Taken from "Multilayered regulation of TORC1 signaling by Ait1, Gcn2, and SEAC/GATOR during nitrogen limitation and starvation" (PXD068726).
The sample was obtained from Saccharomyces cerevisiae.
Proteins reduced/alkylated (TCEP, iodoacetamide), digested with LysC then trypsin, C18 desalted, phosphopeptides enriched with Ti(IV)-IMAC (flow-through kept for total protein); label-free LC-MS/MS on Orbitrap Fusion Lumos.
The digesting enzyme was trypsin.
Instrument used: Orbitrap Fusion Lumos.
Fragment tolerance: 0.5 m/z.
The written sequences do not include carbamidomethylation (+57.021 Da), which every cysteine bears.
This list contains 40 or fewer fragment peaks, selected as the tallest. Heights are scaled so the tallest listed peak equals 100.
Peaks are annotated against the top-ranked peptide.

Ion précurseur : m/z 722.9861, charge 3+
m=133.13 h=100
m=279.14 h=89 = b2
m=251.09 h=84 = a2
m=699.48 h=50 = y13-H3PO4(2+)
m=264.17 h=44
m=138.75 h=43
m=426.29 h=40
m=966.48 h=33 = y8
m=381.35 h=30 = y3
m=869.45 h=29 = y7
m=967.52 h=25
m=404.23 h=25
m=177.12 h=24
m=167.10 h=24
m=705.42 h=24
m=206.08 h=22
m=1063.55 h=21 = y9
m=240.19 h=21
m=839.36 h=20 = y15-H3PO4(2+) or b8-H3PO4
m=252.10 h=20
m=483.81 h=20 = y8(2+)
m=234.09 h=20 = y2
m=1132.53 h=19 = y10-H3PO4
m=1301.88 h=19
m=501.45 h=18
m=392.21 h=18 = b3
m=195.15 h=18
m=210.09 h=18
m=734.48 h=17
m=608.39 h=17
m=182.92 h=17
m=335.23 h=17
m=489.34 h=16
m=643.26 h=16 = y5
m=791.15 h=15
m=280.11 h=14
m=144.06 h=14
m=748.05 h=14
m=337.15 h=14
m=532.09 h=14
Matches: {"MFLIS[Phospho]PPAS[Phospho]PPPEFDFSK": "very high, 99%"}
PTMs: phosphorylation on S5 and phosphorylation on S9
Theoretical neutral mass: 2165.9186 Da
Error: +8.2 ppm
Backbone bonds with an ion: 8 of 17
From protein: Calcipressin-like protein (RCN1, P36054)
Position in protein: 109-126
Order not fixed by the main ion series: M1-F2, I4-S9, P12-E13, F14-D15, S17-K18